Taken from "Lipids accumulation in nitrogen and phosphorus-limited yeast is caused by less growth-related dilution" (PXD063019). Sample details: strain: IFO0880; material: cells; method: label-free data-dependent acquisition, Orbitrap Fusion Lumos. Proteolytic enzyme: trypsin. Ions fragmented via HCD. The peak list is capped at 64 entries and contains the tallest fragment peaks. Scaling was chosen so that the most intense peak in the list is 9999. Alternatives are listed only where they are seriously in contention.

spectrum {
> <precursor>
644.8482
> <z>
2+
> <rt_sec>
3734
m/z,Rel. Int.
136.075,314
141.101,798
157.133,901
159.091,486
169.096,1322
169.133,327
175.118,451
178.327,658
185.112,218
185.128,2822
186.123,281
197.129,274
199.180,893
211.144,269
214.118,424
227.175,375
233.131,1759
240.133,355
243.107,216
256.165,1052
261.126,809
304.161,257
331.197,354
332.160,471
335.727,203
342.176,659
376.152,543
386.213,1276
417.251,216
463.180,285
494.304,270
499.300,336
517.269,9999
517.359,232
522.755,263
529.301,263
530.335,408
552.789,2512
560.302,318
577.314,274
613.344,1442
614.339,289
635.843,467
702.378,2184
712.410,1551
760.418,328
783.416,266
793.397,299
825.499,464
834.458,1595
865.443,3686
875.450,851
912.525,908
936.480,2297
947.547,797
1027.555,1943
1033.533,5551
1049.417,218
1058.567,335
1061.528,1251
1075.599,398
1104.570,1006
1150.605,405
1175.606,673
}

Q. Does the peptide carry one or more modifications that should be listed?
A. No modifications to list.

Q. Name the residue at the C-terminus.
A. Arginine (R)

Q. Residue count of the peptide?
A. It has 12 residues.

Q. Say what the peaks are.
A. 175.118 [y1 +R]; 304.161 [y2 +E]; 530.335 [y4 +LL]; 702.378 [y6 +GD]; 865.443 [y7 +Y]; 936.480 [y8 +A]; 1033.533 [y9 +P]; 517.269 [y9++]; 1104.570 [y10 +A]; 552.789 [y10++]; 1175.606 [y11 +A]; 185.128 [b2 +LA]; 256.165 [b3 +A]; 157.133 [a2]; 635.843 [precursor-H2O++]; 141.101 [int AP-CO]; 169.096 [int AP]; 240.133 [int AAP]; 332.160 [int PAY]; 136.075 [imm Y]

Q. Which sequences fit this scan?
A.
- LAAPAYGDLLER: confident
Further peaks fit a co-eluting peptide: ILWDSISQTPK (2+, m/z 644.35): 227.175 [b2]; 560.302 [y5]; 760.418 [y7]; 875.450 [y8]; 1061.528 [y9]